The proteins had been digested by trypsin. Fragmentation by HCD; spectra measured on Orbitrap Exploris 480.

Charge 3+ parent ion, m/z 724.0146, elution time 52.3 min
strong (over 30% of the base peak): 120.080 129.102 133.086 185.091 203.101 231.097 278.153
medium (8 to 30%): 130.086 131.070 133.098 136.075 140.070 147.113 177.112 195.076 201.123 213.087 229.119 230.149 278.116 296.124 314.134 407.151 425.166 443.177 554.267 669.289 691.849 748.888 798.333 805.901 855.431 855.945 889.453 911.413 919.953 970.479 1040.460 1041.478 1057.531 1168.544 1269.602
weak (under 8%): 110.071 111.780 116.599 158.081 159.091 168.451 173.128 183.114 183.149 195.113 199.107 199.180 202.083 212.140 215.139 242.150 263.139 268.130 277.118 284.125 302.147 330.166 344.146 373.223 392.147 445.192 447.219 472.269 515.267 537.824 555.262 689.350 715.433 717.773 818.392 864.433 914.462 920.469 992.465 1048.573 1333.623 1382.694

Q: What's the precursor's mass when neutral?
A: In daltons, 2169.022, from (m/z − 1.00728) × 3.

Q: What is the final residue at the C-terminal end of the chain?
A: Lysine (K).

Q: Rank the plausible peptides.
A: ETTEVDLLTKELEDFEMK - 90%

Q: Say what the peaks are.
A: 129.102 is y1-H2O, 120.080 is immonium F, 231.097 is b2, 278.153 is y2, 203.101 is a2, 213.087 is b2-H2O, 911.413 is y7, 147.113 is y1, 805.901 is y13++, 1040.460 is y8, 1269.602 is y10, 1168.544 is y9, 554.267 is y4, 130.086 is y1-NH3, 855.431 is y14++, 798.333 is y6, 691.849 is y11++, 443.177 is b4-H2O, 314.134 is b3-H2O, 669.289 is y5, 919.953 is y15++, 970.479 is y16++, 1382.694 is y11, 344.146 is internal-EVD, 392.147 is internal-EDF, 445.192 is internal-TEVD, 330.166 is internal-TEV

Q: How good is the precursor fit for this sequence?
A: Error -8.2 ppm vs. calculated m/z 724.0206.